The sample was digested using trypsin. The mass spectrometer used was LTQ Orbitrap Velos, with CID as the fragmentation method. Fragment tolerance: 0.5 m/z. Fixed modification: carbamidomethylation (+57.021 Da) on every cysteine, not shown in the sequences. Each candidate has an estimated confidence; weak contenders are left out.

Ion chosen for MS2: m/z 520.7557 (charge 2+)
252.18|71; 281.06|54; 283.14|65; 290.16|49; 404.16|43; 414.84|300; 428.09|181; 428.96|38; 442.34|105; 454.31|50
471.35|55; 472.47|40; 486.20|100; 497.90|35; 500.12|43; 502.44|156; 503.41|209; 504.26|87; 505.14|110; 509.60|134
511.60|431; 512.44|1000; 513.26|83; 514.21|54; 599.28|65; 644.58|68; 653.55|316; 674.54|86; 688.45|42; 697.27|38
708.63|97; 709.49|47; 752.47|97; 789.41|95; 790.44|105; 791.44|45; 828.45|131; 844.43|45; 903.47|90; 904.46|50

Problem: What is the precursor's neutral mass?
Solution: That works out to 1039.497 Da: (m/z − 1.00728) × 2.

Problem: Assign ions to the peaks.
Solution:
- 252.18: b2
- 442.34: y4
- 511.60: precursor-H2O++
- 599.28: b5
- 688.45: y6
- 789.41: y7
- 903.47: y8
- 904.46: y8 M+1

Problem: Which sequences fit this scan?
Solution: HNTMDAVPR
ID confidence: probable, 95%

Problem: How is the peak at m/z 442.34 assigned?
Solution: The identity of the m/z 442.34 peak is y4: the last 4 residues (AVPR), charge 1+.

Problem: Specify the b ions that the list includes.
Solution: b2 and b5.

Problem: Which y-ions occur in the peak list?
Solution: y4, y6, y7 and y8.